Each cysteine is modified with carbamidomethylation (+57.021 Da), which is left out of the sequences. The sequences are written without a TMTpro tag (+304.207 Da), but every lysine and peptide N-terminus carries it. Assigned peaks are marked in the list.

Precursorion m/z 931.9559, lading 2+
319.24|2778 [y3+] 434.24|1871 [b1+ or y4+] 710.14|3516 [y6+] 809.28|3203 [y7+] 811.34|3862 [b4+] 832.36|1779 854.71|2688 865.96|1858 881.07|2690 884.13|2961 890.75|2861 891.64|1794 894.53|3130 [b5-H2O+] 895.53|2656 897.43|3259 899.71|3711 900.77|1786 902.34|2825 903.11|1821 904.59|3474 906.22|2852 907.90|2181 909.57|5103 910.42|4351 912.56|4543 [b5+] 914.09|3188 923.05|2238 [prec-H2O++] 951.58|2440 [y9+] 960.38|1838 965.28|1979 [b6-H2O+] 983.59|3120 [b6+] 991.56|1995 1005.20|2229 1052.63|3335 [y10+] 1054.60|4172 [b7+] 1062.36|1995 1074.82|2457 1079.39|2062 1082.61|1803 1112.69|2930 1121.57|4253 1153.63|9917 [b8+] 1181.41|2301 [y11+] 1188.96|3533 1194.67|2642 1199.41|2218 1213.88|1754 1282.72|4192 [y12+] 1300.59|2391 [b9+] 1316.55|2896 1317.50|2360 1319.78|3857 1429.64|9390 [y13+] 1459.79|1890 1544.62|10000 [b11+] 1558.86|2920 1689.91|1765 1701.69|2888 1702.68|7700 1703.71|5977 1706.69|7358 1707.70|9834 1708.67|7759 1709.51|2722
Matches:
#1 EFTETAAVFEDGSR - confident, 99%
Elemental formula: C75[13C]7H124N18[15N]2O29; Theoretical neutral mass: 1861.9019 Da; Mass error: -2.5 ppm; Matched intensity: 35%; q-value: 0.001; Protein: Flavin-containing monooxygenase 5 (Fmo5, P97872); Organism: Mus musculus; Precursor neutral mass: 1861.897 Da

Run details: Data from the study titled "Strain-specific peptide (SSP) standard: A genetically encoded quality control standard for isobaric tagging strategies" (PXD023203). Organism of origin: Mus musculus. Recorded for this sample: material: liver; mixed channels: liver from 8 mouse strains (129S1/SvImJ, A/J, C57BL/6J, CAST/EiJ, NOD/ShiLtJ, NZO/HlLtJ, PWK/PhJ, WSB/EiJ). The protein sample was treated with trypsin for digestion. Instrument: Orbitrap Eclipse, CID. Low-resolution MS/MS; allow 0.5 m/z on fragment masses.